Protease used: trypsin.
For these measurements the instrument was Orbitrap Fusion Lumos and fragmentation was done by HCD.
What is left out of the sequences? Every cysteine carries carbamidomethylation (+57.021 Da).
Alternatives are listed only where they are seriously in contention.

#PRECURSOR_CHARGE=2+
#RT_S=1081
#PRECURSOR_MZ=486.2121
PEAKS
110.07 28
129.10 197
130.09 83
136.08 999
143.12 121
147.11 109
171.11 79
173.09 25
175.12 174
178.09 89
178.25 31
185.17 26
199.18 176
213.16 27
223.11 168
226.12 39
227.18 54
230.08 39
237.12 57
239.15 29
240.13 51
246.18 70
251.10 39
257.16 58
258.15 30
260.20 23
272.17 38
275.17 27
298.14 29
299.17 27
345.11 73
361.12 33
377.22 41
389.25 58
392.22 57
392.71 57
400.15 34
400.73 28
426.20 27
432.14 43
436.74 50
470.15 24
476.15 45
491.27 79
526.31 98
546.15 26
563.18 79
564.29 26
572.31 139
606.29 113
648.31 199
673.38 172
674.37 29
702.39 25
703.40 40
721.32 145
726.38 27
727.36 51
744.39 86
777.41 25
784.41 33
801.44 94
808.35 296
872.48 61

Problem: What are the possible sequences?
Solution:
#1 YSDDNMVK | 99%

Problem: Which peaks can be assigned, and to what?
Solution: 129.10 = y1-18 | 130.09 = y1-17 | 136.08 = imm Y | 147.11 = y1 | 223.11 = a2 | 230.08 = internal DN | 246.18 = y2 | 251.10 = b2 | 345.11 = internal DDN | 361.12 = internal DNM | 377.22 = y3 | 432.14 = internal SDDN | 476.15 = internal DDNM | 491.27 = y4 | 606.29 = y5 | 721.32 = y6 | 808.35 = y7

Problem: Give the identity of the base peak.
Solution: Peak at m/z 136.08, assigned imm Y: the immonium ion of tyrosine.